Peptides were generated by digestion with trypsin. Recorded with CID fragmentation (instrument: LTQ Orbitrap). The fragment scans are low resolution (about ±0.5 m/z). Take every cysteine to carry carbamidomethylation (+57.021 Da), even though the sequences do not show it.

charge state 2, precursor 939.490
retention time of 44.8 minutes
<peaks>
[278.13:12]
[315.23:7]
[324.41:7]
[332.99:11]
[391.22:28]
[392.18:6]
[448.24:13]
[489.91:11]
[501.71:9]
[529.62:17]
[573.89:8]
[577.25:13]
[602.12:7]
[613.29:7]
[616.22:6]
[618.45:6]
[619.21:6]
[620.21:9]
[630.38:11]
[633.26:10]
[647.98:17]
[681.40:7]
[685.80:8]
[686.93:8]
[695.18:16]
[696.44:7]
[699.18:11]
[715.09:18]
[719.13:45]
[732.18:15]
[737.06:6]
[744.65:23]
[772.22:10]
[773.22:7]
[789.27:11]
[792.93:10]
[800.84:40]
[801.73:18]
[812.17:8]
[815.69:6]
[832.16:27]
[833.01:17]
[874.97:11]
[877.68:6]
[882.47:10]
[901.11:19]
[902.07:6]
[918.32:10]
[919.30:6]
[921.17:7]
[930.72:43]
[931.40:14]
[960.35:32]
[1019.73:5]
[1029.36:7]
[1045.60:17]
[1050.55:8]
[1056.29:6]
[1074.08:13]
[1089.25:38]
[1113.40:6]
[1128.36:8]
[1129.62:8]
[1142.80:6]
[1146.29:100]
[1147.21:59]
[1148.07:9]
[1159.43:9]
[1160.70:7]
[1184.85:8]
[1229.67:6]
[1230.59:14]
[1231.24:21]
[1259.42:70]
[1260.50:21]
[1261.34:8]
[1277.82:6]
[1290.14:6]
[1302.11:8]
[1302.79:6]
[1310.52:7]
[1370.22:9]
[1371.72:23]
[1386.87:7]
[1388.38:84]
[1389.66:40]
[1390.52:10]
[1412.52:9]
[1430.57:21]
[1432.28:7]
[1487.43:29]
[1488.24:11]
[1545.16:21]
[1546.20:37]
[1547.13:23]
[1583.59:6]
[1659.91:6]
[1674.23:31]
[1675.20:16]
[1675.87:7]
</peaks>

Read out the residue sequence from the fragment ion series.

Precursor neutral mass is 1876.965 Da (m/z 939.490, charge state 2+).

y series read C-terminus first; origin at water plus a proton (19.018):
y ion 332.99: +313.97 = possibly K/Q + W (order not shown)
y ion 448.24: +115.25 = D
y ion 577.25: +129.01 = E
y ion 647.98: +70.73 = A
y ion 719.13: +71.15 = A
y ion 832.16: +113.03 = L/I
y ion 960.35: +128.19 = K/Q
y ion 1089.25: +128.90 = E
y ion 1146.29: +57.04 = G
y ion 1259.42: +113.13 = L/I
y ion 1388.38: +128.96 = E
y ion 1487.43: +99.05 = V
From the final y ion to the whole peptide (MH+): 390.54 = a gap, not read here

b-ion series, N-terminus onward, starting at 1.007 (a proton):
b2 278.13: +277.12 = possibly N + Y (order not shown)
b3 391.22: +113.09 = L/I
b4 489.91: +98.69 = V
b6 732.18: +242.27 = possibly E + L/I, or K/Q + N (order not shown)
b7 789.27: +57.09 = G
b8 918.32: +129.05 = E
b10 1159.43: +241.11 = possibly K/Q + L/I (order not shown)
b11 1230.59: +71.16 = A
b13 1430.57: +199.98 = possibly A + E, or L/I + S, or T + V (order not shown)

From these steps alone: (277.12 Da)LVELGE(K/Q)LAAED(313.97 Da). Each L may be isoleucine.

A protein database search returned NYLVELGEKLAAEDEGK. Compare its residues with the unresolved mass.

Gap 277.12 -> NY (277.106)
Gap 313.97 -> EGK (314.159)
Whole peptide: calculated 1876.942 Da, measured 1876.965.

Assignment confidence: very strong, 99%
Peak identities: b2 = 278.13; y3 = 332.99; b3 = 391.22; b3 isotope = 392.18; y4 = 448.24; b4 = 489.91; y11^2+ = 573.89; y5 = 577.25; b5-NH3 = 602.12; y12^2+ = 630.38; y6 = 647.98; b6-NH3 = 715.09; y7 = 719.13; b6 = 732.18; b7-NH3 = 772.22; b7 = 789.27; y15^2+ = 800.84; y8 = 832.16; y8 isotope = 833.01; y16^2+ = 882.47; b8-NH3 = 901.11; b8-NH3 isotope = 902.07; b8 = 918.32; b8 isotope = 919.30; precursor-H2O^2+ = 930.72; y9 = 960.35; b9-NH3 = 1029.36; y10 = 1089.25; y11-H2O = 1128.36; y11 = 1146.29; y11 isotope = 1147.21; b10 = 1159.43; b11 = 1230.59; y12 = 1259.42; y12 isotope = 1260.50; y13 = 1388.38; b13-H2O = 1412.52; b13 = 1430.57; y14 = 1487.43; y14 isotope = 1488.24; y15-NH3 = 1583.59